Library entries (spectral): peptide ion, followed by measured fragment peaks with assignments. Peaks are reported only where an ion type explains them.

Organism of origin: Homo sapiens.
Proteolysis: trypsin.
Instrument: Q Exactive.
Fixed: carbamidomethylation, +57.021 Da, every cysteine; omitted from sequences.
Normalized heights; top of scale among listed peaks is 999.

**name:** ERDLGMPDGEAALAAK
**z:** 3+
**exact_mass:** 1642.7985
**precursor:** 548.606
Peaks
147.112|149 = y1, 185.091|144 = internal-PD-CO
185.127|41 = internal-AL, 187.071|43 = internal-GE
201.123|87 = y2-NH3, 213.086|384 = internal-PD
218.149|128 = y2, 229.118|38 = internal-DL
249.122|116 = b4-NH3++, 256.165|66 = internal-AAL
258.107|53 = internal-GEA, 269.125|37 = b2-NH3
270.107|107 = internal-PDG, 286.150|38 = b2
289.186|152 = y3, 327.202|49 = internal-AALA
399.150|119 = internal-PDGE, 401.179|82 = b3
402.269|114 = y4, 462.742|100 = y10-H2O++
471.746|531 = y10++, 473.308|146 = y5
514.263|39 = b4, 541.222|74 = internal-PDGEAA
543.289|90 = a5, 544.345|290 = y6
553.272|61 = b5-H2O, 571.282|714 = b5
673.387|59 = y7, 674.325|757 = a6
702.321|999 = b6, 730.406|344 = y8
827.430|37 = y9-H2O, 845.433|388 = y9
914.406|49 = b8, 942.484|236 = y10
971.422|44 = b9
Assignment confidence: secure, 99%

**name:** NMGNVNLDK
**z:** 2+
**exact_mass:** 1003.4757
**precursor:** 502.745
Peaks
147.112|201 = y1, 218.095|488 = a2
229.064|97 = b2-NH3, 244.128|60 = y2-H2O
246.089|176 = b2, 262.138|238 = y2
271.138|67 = internal-GNV, 303.111|57 = b3
343.161|43 = internal-NLD, 375.225|153 = y3
472.241|89 = y4-NH3, 489.266|283 = y4
588.335|139 = y5, 702.382|161 = y6
742.377|107 = y7-NH3, 759.396|999 = y7
890.434|87 = y8
Assignment confidence: secure, 99%

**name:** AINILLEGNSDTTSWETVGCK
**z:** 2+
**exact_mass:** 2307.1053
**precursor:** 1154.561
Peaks
147.112|70 = y1, 157.133|136 = a2
159.091|30 = immonium W, 183.112|20 = internal-TV-H2O
185.128|161 = b2, 199.180|58 = internal-IL-CO
200.139|182 = internal-IN-CO, 201.123|30 = internal-TV
218.058|32 = internal-GC, 227.174|85 = internal-IL
228.134|257 = internal-IN, 243.132|22 = internal-LE
299.170|999 = b3, 307.142|77 = y2
341.217|266 = internal-INI, 364.164|510 = y3
384.259|279 = a4, 395.227|58 = b4-NH3
412.254|749 = b4, 454.302|70 = internal-INIL
463.232|127 = y4, 497.343|101 = a5
508.312|147 = b5-NH3, 525.338|356 = b5
564.280|307 = y5, 621.394|35 = b6-NH3
638.427|91 = b6, 675.313|46 = y6-H2O
693.321|209 = y6, 750.433|32 = b7-NH3
767.464|65 = b7, 879.401|152 = y7
966.431|172 = y8, 1067.477|73 = y9
1168.527|125 = y10, 1283.550|107 = y11
1370.583|169 = y12, 1484.622|74 = y13
1485.626|114 = y13 M+1, 1523.644|32 = y14-H2O
1524.628|85 = y14-NH3, 1541.649|397 = y14
1652.667|83 = y15-H2O, 1670.695|307 = y15
1766.752|54 = y16-NH3, 1783.773|288 = y16
1879.834|36 = y17-NH3, 1896.858|136 = y17
Assignment confidence: secure, 99%

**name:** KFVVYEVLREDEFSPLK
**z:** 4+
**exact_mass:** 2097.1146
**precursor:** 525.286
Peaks
147.112|753 = y1, 260.196|206 = y2
357.252|754 = y3, 375.238|500 = b3
444.282|445 = y4, 446.312|208 = a4
474.307|998 = b4, 514.260|201 = internal-LRED
591.348|200 = y5, 617.325|999 = y10++
637.365|583 = b5, 651.338|183 = b16+++
666.861|971 = y11++, 722.369|323 = y12-H2O++
722.869|354 = y12-NH3++, 731.382|654 = y12++
754.392|169 = b12++, 754.888|176 = b12++ M+1
766.404|221 = b6, 812.917|195 = y13++
Assignment confidence: secure, 99%